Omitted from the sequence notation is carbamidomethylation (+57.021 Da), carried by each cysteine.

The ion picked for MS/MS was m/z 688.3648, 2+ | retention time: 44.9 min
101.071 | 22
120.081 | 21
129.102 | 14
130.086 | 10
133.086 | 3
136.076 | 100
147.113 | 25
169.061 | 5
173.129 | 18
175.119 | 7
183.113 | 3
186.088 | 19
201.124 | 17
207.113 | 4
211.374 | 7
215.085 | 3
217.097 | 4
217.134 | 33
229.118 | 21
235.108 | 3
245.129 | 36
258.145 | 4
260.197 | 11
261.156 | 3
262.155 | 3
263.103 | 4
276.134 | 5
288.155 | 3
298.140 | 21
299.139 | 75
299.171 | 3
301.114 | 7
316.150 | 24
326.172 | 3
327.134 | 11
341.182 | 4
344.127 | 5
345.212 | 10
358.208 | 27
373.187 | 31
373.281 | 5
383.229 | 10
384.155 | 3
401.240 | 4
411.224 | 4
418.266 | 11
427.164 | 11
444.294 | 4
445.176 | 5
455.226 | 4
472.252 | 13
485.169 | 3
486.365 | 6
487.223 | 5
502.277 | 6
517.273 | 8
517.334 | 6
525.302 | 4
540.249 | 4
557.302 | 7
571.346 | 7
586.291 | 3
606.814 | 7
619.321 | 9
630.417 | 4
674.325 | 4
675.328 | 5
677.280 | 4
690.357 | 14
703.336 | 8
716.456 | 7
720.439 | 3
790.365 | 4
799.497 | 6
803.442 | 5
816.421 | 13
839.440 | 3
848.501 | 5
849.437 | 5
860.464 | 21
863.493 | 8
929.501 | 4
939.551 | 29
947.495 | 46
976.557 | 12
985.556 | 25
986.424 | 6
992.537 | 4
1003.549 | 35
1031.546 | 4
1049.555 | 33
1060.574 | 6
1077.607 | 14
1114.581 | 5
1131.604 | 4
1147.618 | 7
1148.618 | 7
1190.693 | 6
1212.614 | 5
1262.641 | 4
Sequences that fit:
1. LN[+0.9840]SISGLAFNPNK (0.99)
Theoretical neutral mass: 1374.7143 Da; Explained intensity: 29%; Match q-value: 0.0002; Protein: Slr2004 protein (slr2004, P73837); Order not shown by the fragments: none
Fragment assignments: Imm-F at 120.081 | y1-H2O at 129.102 | y1-NH3 at 130.086 | y1 at 147.113 | a2 at 201.124 | b2 at 229.118 | internal ISG at 258.145 | y2 at 261.156 | a3 at 288.155 | b3-H2O at 298.140 | b3 at 316.150 | y3-NH3 at 341.182 | y3 at 358.208 | b4-H2O at 411.224 | y4-NH3 at 455.226 | y4 at 472.252 | y5 at 619.321 | y6 at 690.357 | y7 at 803.442 | y8 at 860.464 | y9 at 947.495 | y10 at 1060.574 | y11 at 1147.618 | y11 isotope at 1148.618 | y12 at 1262.641

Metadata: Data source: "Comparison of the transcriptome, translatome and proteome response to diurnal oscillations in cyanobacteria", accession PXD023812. Source species: Synechocystis sp. PCC 6803 substr. GT-I. Experimental condition: strain: PCC 6803 substrain GT-I; material: cells; medium: BG-11; setting: turbidostat photobioreactor, artificial day-night light regime, 7% CO2. Digest: trypsin. Fragmentation: HCD; instrument: Q Exactive HF.